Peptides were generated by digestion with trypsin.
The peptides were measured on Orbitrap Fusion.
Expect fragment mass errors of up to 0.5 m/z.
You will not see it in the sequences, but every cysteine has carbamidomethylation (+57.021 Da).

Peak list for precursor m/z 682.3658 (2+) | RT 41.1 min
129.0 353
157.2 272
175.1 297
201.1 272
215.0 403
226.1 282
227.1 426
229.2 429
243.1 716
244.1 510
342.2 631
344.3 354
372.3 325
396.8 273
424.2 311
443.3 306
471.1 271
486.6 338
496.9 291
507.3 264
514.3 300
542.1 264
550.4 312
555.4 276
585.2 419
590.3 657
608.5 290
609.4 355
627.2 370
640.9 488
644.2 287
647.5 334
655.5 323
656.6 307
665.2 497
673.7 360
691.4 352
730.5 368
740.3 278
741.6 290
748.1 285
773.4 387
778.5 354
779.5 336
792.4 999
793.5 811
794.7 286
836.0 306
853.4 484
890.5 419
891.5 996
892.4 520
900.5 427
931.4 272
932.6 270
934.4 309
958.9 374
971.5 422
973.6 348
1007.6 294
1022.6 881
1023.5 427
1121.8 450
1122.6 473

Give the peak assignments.
y1-H2O = 157.2, y1 = 175.1, b2-NH3 = 226.1, b2 = 243.1, b3 = 342.2, y8++ = 396.8, y6 = 590.3, precursor-H2O++ = 673.7, y7 = 691.4, y8 = 792.4, y9 = 891.5, y9 iso1 = 892.4, b10-H2O = 971.5, y10 = 1022.6, y10 iso1 = 1023.5, y11 = 1121.8

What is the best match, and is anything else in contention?
#1 IEVMVTTGGTSLR | 99%

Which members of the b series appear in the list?
b2 and b3.

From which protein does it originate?
DEAD-box ATP-dependent RNA helicase 6 (RH6, Q94BV4), residues 251 to 263; it is shared, with other genes numbering 1.

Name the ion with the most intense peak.
The ion observed at m/z 792.4 is y8. It represents the last 8 residues (TTGGTSLR), charge 1+.